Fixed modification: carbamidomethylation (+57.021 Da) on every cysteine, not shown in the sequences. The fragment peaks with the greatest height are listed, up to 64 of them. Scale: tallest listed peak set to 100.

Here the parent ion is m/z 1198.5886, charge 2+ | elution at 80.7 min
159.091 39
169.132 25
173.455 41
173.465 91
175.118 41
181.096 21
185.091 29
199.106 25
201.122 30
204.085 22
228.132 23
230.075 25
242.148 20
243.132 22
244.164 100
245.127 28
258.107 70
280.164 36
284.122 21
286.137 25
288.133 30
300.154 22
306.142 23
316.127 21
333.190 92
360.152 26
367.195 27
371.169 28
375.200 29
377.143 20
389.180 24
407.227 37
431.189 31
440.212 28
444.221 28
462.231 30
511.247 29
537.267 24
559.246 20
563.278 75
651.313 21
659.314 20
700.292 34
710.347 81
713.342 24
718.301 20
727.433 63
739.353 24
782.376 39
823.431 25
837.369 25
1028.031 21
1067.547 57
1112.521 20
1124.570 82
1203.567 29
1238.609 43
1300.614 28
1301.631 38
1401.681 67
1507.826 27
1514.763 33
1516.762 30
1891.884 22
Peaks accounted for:
333.190,y2
462.231,y3
563.278,y4
710.347,y5
823.431,y6
1067.547,y8
1124.570,y9
1238.609,y10
1401.681,y11
1514.763,y12
306.142,b3
444.221,y3-H2O
288.133,b3-H2O
389.180,b4-H2O
718.301,b7-NH3
375.200,int NFL
377.143,int DNF
159.091,imm W
Candidate: FGTTVDNFLYNGPFLFTEWK - 0.99
PTMs: none; Monoisotopic mass: 2395.1525 Da; Explained intensity: 35%; Stretches of unproven order: F1-T3, T4-F8, P13-F14, W19-K20

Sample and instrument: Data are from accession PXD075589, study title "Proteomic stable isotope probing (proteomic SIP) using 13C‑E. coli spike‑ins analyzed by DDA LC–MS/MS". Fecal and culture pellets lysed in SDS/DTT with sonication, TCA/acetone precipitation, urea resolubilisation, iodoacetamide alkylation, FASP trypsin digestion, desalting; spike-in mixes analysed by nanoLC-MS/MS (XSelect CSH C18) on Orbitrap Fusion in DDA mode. Proteolytic enzyme: trypsin. Spectra were acquired by HCD fragmentation; the instrument was Orbitrap Fusion.